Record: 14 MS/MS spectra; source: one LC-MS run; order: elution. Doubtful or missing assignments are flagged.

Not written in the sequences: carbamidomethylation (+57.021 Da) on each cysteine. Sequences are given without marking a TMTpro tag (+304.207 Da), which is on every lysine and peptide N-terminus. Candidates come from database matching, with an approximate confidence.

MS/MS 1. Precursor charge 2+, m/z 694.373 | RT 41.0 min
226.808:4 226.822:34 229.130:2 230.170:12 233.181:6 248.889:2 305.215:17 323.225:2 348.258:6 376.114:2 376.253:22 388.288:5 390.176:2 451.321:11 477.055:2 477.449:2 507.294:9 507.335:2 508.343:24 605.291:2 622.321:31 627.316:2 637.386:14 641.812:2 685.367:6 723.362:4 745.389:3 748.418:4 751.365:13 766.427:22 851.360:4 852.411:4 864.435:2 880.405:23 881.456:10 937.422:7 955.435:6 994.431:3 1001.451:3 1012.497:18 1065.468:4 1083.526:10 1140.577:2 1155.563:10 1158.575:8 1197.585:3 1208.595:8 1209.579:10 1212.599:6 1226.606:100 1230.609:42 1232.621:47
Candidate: AMDEQ[Deamidated]GK
Confidence in the match: 99%
Formula: C46[13C]14H100N10[15N]4O20S | Calculated monoisotopic mass: 1386.7310 Da | Cleavages seen: 6 of 6
Peak annotations:
b3 622.32
y2 508.34
b5 880.41
b1 376.25
y4 766.43
y6 1012.50
intact tag 305.22
y3 637.39
b4 751.37
y1 451.32
y5 881.46
b2 507.29
b6 937.42
a1 348.26
p-H2O++ 685.37
a5 852.41
y4-H2O 748.42
y5-NH3 864.44

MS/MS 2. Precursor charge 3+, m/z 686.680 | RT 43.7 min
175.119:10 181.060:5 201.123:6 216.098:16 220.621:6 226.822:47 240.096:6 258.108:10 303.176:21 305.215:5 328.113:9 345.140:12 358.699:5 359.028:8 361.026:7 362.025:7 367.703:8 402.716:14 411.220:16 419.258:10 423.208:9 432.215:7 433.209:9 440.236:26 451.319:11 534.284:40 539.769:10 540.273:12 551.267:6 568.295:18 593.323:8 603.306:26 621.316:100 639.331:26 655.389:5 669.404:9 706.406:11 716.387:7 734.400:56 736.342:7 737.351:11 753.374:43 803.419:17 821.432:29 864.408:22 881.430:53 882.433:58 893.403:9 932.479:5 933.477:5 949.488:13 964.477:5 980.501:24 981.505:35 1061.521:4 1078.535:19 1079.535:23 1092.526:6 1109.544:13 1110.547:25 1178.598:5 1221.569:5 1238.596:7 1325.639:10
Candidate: NN[Deamidated]SLSQEVQNAQHQR
Confidence in the match: 98%
Formula: C77[13C]7H137N27[15N]2O31 | Calculated monoisotopic mass: 2057.0211 Da | Cleavages seen: 14 of 14
Peak annotations:
b3 621.32
y7 isotope 882.43
b4 734.40
y7 881.43
y6 753.37
b2 534.28
b5 821.43
y3 440.24
y5 639.33
b3-H2O 603.31
y8 980.50
b7 isotope 1079.54
y7-NH3 864.41
y2 303.18
b7 1078.54
y4 568.30
b5-H2O 803.42
internal SQ 216.10
y9 1109.54
b6 949.49
internal SQE 345.14
a4 706.41
internal QE 258.11
b1 419.26
y1 175.12
y3-NH3 423.21
a3 593.32
y6-NH3 736.34
b4-H2O 716.39
y9-NH3 1092.53
y4-NH3 551.27
internal SL 201.12
y3++ 220.62
internal QE-H2O 240.10
intact tag 305.22

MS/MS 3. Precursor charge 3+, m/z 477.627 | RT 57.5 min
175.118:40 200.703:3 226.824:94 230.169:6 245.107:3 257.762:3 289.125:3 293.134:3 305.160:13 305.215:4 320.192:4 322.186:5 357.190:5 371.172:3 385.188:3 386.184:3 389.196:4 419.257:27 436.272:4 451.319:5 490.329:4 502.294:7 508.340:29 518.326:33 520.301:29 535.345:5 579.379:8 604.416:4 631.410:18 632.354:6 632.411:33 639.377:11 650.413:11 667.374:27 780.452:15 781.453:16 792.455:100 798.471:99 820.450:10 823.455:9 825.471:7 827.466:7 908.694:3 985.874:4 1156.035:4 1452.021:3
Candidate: NTFIAAGK at M+1
Confidence in the match: 99%
Formula: C53[13C]14H110N12[15N]4O17 | Calculated monoisotopic mass: 1428.8586 Da | Cleavages seen: 7 of 7 | From protein: Putative Zn-dependent protease (tldD, Q6MPA1) | Taxon: Bdellovibrio bacteriovorus
Peak annotations:
b2 520.30
y2 508.34
b1 419.26
b3 667.37
b4 isotope 781.45
b4 780.45
a3 639.38
y4 650.41
y3 579.38
b2-H2O 502.29
y1 451.32
intact tag 305.22
y2-H2O 490.33

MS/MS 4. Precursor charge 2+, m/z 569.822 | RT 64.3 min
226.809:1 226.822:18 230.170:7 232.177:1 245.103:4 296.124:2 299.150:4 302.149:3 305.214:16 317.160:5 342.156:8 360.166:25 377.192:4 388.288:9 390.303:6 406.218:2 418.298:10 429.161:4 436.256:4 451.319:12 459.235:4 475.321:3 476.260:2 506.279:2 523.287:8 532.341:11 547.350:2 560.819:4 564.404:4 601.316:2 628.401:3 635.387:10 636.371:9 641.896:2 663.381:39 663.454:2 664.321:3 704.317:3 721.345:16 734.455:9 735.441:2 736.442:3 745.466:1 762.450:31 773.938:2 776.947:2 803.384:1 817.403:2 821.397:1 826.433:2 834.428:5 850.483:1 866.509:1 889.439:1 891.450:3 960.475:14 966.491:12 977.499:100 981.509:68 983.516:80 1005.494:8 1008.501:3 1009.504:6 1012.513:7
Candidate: LGGMVW[Oxidation]R
Confidence in the match: 60%
Peak annotations:
b4 663.38
b5 762.45
y2-NH3 360.17
y6 721.35
intact tag 305.21
b3 532.34
b1 418.30
a4 635.39
a5 734.46
a1 390.30
y3-NH3 459.24
p-H2O++ 560.82
y2 377.19
y6-NH3 704.32
b2 475.32
y5 664.32
y3 476.26

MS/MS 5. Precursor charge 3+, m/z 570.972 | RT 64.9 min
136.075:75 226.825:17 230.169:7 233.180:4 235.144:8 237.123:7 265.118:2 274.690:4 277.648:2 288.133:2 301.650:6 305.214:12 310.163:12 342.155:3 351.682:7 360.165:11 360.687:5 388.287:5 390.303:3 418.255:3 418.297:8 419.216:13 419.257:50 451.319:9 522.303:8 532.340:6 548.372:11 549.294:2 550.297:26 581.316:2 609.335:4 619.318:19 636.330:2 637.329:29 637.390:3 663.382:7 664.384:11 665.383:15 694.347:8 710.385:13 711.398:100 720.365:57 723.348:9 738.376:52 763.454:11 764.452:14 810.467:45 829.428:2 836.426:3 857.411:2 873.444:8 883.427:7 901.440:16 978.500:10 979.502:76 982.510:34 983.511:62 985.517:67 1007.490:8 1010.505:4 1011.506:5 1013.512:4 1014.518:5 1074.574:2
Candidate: NMSTYVD[Dehydrated]YK
Confidence in the match: 90%
Formula: C65[13C]14H121N13[15N]4O22S | Calculated monoisotopic mass: 1709.8944 Da | Cleavages seen: 7 of 8
Peak annotations:
y3 711.40
imm(Y) 136.08
b4-H2O 720.37
b4 738.38
b1 419.26
y4 810.47
b3 637.33
b2 550.30
b3-H2O 619.32
b5 901.44
a4 710.39
intact tag 305.21
y1 451.32
a5 873.44
a2 522.30
internal TY-CO 237.12
b5-H2O 883.43
a3 609.34
internal TY 265.12
y6 1074.57

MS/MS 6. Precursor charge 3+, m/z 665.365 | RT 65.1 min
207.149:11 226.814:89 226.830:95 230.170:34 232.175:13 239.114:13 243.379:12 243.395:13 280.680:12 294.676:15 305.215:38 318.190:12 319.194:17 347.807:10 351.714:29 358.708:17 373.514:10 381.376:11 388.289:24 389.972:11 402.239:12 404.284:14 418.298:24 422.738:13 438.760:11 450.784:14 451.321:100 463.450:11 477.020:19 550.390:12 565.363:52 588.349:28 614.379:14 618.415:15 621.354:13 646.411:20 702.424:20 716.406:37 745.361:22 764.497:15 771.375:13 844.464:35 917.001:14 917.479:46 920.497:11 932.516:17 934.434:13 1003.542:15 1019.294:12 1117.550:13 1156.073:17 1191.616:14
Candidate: PWQQFAETHNK
Confidence in the match: 99%
Formula: C79[13C]14H138N20[15N]4O24 | Calculated monoisotopic mass: 1993.0667 Da | Cleavages seen: 9 of 10
Peak annotations:
y1 451.32
y2 565.36
intact tag 305.22
b3 716.41
b4 844.46
y3++ 351.71
b2 588.35
y3 702.42
y5 932.52
y6 1003.54
b7 1191.62
y4++ 402.24

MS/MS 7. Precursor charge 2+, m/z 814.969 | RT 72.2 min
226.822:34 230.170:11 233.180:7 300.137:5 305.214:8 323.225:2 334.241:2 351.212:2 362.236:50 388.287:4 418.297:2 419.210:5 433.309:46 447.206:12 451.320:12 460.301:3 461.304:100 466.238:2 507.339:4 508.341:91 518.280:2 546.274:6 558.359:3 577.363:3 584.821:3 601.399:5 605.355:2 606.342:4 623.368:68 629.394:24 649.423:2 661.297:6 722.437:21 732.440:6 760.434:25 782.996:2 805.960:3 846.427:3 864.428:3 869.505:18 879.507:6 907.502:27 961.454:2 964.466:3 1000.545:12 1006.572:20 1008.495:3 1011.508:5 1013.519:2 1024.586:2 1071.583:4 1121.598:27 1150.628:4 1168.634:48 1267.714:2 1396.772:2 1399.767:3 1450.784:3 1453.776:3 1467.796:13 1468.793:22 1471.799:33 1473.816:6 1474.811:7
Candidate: GVPAMFVN[Deamidated]GK
Confidence in the match: 99%
Formula: C62[13C]14H123N13[15N]4O19S | Calculated monoisotopic mass: 1627.9253 Da | Cleavages seen: 9 of 9
Peak annotations:
b2 461.30
y2 508.34
y3 623.37
b1 362.24
y8 1168.63
a2 433.31
b8 1121.60
b6 907.50
b5 760.43
b4 629.39
y4 722.44
b7 1006.57
y5 869.51
y6 1000.55
y1 451.32
internal PAMF 447.21
intact tag 305.21
a6 879.51
a5 732.44
internal PAMFVN[Deamidated] 661.30
internal PAMFV 546.27
a4 601.40
internal PAM 300.14
y7 1071.58
y3-NH3 606.34
y8++ 584.82
p-H2O++ 805.96
b3 558.36
a1 334.24
y9 1267.71
y3-H2O 605.36

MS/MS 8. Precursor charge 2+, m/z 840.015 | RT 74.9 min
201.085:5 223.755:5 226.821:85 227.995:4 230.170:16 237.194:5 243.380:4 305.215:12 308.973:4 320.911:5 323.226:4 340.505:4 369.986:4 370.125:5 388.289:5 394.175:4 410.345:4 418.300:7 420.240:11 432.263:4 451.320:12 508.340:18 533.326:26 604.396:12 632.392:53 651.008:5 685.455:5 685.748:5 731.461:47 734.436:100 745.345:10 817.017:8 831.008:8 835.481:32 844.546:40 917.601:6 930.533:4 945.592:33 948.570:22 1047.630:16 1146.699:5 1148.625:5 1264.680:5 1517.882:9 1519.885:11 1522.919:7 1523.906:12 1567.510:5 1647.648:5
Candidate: S[Formyl]LVVLTPEGK
Confidence in the match: 90%
Formula: C64[13C]14H133N13[15N]4O22 | Calculated monoisotopic mass: 1678.0162 Da | Cleavages seen: 8 of 9 | From protein: ABC transporter, substrate binding protein (appA, Q6ML31) | Taxon: Bdellovibrio bacteriovorus
Peak annotations:
y4 734.44
b3 632.39
b4 731.46
b5 844.55
b6 945.59
y5 835.48
b2 533.33
y6 948.57
y2 508.34
y7 1047.63
intact tag 305.22
y1 451.32
a3 604.40
b1 420.24
p-H2O++ 831.01
a6 917.60
y8 1146.70

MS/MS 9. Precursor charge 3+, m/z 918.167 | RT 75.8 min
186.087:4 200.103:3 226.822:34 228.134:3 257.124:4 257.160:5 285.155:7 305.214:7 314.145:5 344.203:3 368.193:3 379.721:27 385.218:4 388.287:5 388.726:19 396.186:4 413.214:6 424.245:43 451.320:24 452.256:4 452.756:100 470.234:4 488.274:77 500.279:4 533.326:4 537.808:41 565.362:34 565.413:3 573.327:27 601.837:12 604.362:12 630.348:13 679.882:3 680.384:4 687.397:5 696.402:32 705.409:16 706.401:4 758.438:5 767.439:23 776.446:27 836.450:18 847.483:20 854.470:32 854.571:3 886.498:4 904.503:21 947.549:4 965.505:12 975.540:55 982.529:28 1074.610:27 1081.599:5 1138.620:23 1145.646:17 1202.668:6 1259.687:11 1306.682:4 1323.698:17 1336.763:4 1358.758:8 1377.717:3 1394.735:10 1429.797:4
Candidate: S[Formyl]LATAAGAVAGGVAGQGVQSAMNK
Confidence in the match: 90%
Formula: C104[13C]14H200N30[15N]4O38S | Calculated monoisotopic mass: 2751.4835 Da | Cleavages seen: 21 of 23
Peak annotations:
b8 975.54
y2 565.36
y3 696.40
y5 854.47
y6 982.53
b5 776.45
b9 1074.61
y1 451.32
y4 767.44
y8 1138.62
b7 904.50
b6 847.48
y10 1323.70
b10 1145.65
b4 705.41
y6-NH3 965.51
b3 604.36
b12 1259.69
y11 1394.74
b13 1358.76
internal QGV 285.16
intact tag 305.21
b11 1202.67
internal QGVQ 413.21
y7 1081.60
b5-H2O 758.44
b4-H2O 687.40
internal AGQG 314.15
b14 1429.80
b7-H2O 886.50
b2 533.33
internal AGQ 257.12
y10-NH3 1306.68
internal GQ 186.09
a8 947.55
y11-NH3 1377.72
internal VQ 228.13
internal AAG 200.10

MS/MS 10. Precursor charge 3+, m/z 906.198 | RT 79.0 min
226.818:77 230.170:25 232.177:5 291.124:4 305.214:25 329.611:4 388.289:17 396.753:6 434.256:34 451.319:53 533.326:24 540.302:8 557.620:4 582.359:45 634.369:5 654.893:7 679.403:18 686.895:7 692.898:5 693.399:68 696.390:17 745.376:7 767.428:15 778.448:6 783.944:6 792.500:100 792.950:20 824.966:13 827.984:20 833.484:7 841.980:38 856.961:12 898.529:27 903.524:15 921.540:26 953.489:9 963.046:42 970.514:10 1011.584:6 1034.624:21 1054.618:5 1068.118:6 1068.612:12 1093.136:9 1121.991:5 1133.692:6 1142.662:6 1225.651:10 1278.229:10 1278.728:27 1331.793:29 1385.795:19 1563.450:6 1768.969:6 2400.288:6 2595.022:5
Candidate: EVYAS[Formyl]AKPTVLEPIMK
Confidence in the match: 90%
Formula: C106[13C]21H209N21[15N]6O34S | Calculated monoisotopic mass: 2715.5703 Da | Cleavages seen: 13 of 15 | From protein: Elongation factor G 2 (fusA2, Q6MP77) | Taxon: Bdellovibrio bacteriovorus
Peak annotations:
y4 792.50
b7++ 693.40
y1 451.32
y2 582.36
b12++ 963.05
b10++ 841.98
b1 434.26
y9 1331.79
b11++ 898.53
y5 921.54
intact tag 305.21
b2 533.33
y6 1034.62
b7 1385.80
b3 696.39
b4 767.43
y5-H2O 903.52
b14++ isotope 1068.61
b6 953.49
internal PTVLE 540.30
b14++ 1068.12
y7 1133.69
y4++ 396.75
b13++ 1011.58
b9-NH3++ 783.94

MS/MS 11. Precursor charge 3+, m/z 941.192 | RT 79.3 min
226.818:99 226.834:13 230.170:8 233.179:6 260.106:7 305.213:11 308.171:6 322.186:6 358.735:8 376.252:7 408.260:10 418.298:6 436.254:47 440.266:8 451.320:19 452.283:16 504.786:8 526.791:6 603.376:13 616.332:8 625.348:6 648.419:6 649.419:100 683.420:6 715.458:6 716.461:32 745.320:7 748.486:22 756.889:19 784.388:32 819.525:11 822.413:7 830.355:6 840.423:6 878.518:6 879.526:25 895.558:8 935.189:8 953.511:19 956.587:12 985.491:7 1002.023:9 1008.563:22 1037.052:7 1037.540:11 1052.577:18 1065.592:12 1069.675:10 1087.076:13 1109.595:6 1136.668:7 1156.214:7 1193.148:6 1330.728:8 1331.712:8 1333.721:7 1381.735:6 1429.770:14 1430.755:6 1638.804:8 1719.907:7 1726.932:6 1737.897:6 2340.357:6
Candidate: MPYGSIVGSGENAAILHAVPTK at M+1
Confidence in the match: 99%
Formula: C114[13C]14H208N28[15N]4O36S | Calculated monoisotopic mass: 2819.5501 Da | Cleavages seen: 12 of 21 | From protein: Xaa-Pro aminopeptidase (B9G79_11905, A0A1Z3N9S9) | Taxon: Bdellovibrio bacteriovorus
Peak annotations:
y3 649.42
b1 436.25
y4 748.49
b6 953.51
y1 451.32
b7 1052.58
y6 956.59
y5 819.53
intact tag 305.21
a1 408.26
y7 1069.68
p-NH3+++ 935.19
b14 1638.80
b5-H2O 822.41
b18++ 1037.05
b5 840.42
b8 1109.60
internal LHA 322.19
internal HAV 308.17
y21++ 1193.15

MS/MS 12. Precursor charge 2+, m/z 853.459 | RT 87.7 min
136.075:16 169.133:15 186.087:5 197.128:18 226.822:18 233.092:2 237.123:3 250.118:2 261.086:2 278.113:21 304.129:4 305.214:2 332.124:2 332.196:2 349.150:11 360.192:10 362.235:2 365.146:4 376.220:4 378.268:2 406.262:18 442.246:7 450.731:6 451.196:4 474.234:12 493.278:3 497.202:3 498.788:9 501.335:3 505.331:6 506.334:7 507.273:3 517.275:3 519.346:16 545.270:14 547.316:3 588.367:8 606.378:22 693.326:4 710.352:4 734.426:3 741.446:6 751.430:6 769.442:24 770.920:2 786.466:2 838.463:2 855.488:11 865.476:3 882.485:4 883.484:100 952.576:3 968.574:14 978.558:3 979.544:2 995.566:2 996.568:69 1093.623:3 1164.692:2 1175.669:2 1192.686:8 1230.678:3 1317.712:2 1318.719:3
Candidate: TISYNLPVYNAF
Confidence in the match: 99%
Formula: C75[13C]7H121N15[15N]2O22 | Calculated monoisotopic mass: 1704.9048 Da | Cleavages seen: 9 of 11
Peak annotations:
b5 883.48
b6 996.57
b4 769.44
b3 606.38
internal YN 278.11
b1 406.26
internal PV 197.13
imm(Y) 136.08
b2 519.35
internal PV-CO 169.13
a6 968.57
internal PVYNA 545.27
internal PVYN 474.23
internal YNA 349.15
a5 855.49
internal PVY 360.19
b3-H2O 588.37
b8 1192.69
b4-H2O 751.43
a4 741.45
internal NA 186.09
y6-NH3 693.33
y6 710.35
internal SYN 365.15
b7 1093.62
y2 237.12
b5-H2O 865.48
y4-NH3 497.20
b2-H2O 501.34
b6-H2O 978.56
b6-NH3 979.54
internal YN-CO 250.12
a8 1164.69
intact tag 305.21
b8-NH3 1175.67
a1 378.27

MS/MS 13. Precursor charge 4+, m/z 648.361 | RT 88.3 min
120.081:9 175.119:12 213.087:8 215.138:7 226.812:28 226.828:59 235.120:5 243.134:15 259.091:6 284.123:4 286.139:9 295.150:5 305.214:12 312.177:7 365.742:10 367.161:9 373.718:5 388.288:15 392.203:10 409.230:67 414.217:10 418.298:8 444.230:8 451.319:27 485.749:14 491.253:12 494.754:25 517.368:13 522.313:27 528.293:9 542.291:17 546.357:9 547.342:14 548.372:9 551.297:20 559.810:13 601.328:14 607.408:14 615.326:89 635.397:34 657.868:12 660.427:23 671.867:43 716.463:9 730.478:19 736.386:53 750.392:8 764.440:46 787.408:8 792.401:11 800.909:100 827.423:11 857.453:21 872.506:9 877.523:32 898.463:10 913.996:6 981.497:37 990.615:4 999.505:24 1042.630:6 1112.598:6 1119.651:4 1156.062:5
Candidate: T[Formyl]TNTHTLQIEEILELLPHR
Confidence in the match: 30%
Lower-ranked matches: TT[Formyl]NTHTLQIEEILELLPHR (30%); TTNT[Formyl]HTLQIEEILELLPHR (30%)
Too few site-determining ions to place the modification firmly.
Peak annotations (top candidate):
b11++ 800.91
b8++ 615.33
y3 409.23
b10++ 736.39
y6 764.44
b9++ 671.87
y5 635.40
y7 877.52
y4 522.31
b6++ 494.75
b12++ 857.45
b7++ 551.30
b7-H2O++ 542.29
internal IE 243.13
b6-H2O++ 485.75
y1 175.12
intact tag 305.21
b11-NH3++ 792.40
y3-NH3 392.20
b4 750.39
b5++ 444.23
y2 312.18
internal TL 215.14
internal EE 259.09
b13++ 914.00
internal PH 235.12
y2-NH3 295.15
y6-H2O++ 373.72
y8 990.62
y9 1119.65

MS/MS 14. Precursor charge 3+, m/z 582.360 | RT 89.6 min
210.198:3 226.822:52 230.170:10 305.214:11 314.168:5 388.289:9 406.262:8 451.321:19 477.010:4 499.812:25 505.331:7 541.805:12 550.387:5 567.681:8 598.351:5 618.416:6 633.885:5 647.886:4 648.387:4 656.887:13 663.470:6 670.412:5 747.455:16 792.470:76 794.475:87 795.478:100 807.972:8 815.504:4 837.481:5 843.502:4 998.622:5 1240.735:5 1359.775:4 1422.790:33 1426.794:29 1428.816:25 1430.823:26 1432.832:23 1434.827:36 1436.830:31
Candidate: TVLEIAELVK, carrying a sodium ion in place of a proton (+21.982 Da) at an undetermined site
Confidence in the match: 40%
Peak annotations:
y6++ 499.81
y1 451.32
b4 747.46
intact tag 305.21
b1 406.26
b2 505.33
b3 618.42
y3 663.47
y9++ 670.41
y2 550.39
y8 1240.74
y6 998.62

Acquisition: Proteins were cut into peptides with trypsin. Spectrometer: Orbitrap Fusion Lumos.